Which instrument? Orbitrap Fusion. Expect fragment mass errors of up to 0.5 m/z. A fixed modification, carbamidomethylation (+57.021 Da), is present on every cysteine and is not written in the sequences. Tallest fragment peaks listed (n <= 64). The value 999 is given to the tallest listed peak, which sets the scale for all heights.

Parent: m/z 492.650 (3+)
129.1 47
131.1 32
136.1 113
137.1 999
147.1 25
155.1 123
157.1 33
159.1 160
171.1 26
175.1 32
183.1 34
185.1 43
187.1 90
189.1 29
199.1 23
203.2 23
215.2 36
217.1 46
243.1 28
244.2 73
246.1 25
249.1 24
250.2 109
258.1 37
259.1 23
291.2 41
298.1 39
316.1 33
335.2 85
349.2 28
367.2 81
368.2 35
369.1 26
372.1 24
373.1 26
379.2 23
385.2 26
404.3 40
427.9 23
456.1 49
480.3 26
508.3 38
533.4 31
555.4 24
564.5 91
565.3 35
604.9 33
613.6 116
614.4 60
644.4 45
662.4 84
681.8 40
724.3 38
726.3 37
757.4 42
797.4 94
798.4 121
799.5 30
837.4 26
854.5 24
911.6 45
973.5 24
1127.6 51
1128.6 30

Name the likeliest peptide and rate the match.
{"LK[Label:13C(6)15N(2)]VSELK[Label:13C(6)15N(2)]EELK[Label:13C(6)15N(2)]K[Label:13C(6)15N(2)]": 0.99}

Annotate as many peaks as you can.
| m/z | ion |
|---|---|
| 155.1 | y1 |
| 291.2 | y2 |
| 404.3 | y3 |
| 533.4 | y4 |
| 662.4 | y5 |
| 798.4 | y6 |
| 911.6 | y7 |
| 1127.6 | y9 |
| 564.5 | y9(2+) |
| 613.6 | y10(2+) |
| 250.2 | b2 |
| 349.2 | b3 |
| 175.1 | b3(2+) |
| 137.1 | y1-18 |
| 644.4 | y5-18 |
| 799.5 | y6 iso1 |
| 1128.6 | y9 iso1 |